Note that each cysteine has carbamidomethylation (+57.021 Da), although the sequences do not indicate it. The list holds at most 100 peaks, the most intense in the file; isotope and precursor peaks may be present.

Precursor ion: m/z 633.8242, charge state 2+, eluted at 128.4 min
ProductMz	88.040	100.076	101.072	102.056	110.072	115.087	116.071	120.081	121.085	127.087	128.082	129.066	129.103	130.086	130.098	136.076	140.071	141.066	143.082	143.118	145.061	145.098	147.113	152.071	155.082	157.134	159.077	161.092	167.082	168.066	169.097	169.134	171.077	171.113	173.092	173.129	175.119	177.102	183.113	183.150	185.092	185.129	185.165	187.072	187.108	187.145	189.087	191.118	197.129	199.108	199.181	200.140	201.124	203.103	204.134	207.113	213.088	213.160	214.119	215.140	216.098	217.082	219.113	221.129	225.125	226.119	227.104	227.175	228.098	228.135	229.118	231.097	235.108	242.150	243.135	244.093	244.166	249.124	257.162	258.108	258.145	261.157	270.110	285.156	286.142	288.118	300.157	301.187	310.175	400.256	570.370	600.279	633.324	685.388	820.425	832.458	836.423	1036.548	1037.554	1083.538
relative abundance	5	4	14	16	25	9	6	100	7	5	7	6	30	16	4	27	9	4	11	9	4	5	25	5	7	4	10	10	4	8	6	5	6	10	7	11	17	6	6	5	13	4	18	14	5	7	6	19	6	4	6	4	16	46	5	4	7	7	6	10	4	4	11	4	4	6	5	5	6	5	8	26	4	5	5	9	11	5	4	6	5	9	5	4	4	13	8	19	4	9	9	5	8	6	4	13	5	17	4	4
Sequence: TEGFFDGLVGPK
Confidence: 0.99
Theoretical neutral mass: 1265.6292 Da
Error: +3.7 ppm
Explained intensity: 39%
Backbone bonds with an ion: 8 of 11
Protein match: WD repeat-containing protein 55 (3E324, G5EEZ4)
Organism: Caenorhabditis elegans
Neutral mass: 1265.634 Da
Order not shown by the fragments: T1-E2, D6-L8
Matched peaks: y1+ (147.113), y2+ (244.166), y3+ (301.187), y4+ (400.256), y7+ (685.388), y8+ (832.458), y10+ (1036.548), b2+ (231.097), b3+ (288.118), y1-H2O+ (129.103), y1-NH3+ (130.086), b2-H2O+ (213.088), b3-H2O+ (270.110), a2+ (203.103), int(DGL) (286.142), imm. D (88.040), imm. E (102.056), imm. F (120.081), imm. F isotope (121.085), y10+ isotope (1037.554)

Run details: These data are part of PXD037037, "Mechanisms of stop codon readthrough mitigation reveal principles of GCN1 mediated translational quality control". Species in the dataset: Caenorhabditis elegans and Homo sapiens. Protein digestion was performed with trypsin. Fragment spectra were generated by HCD and measured on Q Exactive HF.